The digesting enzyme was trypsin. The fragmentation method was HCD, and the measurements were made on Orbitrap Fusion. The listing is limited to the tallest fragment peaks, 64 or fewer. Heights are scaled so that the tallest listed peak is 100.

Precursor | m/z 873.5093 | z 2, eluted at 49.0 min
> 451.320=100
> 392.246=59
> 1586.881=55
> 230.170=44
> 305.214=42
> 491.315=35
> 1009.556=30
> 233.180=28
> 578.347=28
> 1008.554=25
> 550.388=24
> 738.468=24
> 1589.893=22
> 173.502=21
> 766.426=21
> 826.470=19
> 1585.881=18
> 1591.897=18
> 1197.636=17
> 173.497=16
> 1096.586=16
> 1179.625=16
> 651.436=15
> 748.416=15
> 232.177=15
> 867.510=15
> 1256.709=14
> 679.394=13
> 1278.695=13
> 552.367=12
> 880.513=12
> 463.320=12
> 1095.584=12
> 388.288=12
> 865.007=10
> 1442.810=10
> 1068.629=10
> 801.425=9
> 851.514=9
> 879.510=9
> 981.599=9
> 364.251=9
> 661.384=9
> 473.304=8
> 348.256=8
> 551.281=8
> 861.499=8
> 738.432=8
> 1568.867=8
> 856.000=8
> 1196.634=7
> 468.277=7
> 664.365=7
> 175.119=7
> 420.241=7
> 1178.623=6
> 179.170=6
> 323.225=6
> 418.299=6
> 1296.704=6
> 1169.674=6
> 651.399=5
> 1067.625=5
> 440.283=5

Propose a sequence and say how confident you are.
(+304.21)-SVSTSLESTVK(+304.21)
Assignment confidence: 99%

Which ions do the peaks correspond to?
y1 (451.320), y2 (550.388), y3 (651.436), y4 (738.468), y5 (867.510), y7 (1067.625), b1 (392.246), b2 (491.315), b3 (578.347), b4 (679.394), b5 (766.426), b6 (879.510), b7 (1008.554), b8 (1095.584), b9 (1196.634), b2-H2O (473.304), b4-H2O (661.384), b5-H2O (748.416), b6-H2O (861.499), b9-H2O (1178.623), a1 (364.251), a2 (463.320), a4 (651.399), a5 (738.432), a6 (851.514), tag ion (305.214), b7 isotope (1009.556), b8 isotope (1096.586)

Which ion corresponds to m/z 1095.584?
Ion: b8. m/z: 1095.584. Corresponds to the first 8 residues (SVSTSLES), charge 1+.

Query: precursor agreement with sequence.
Computed m/z 873.5107, giving -1.6 ppm error.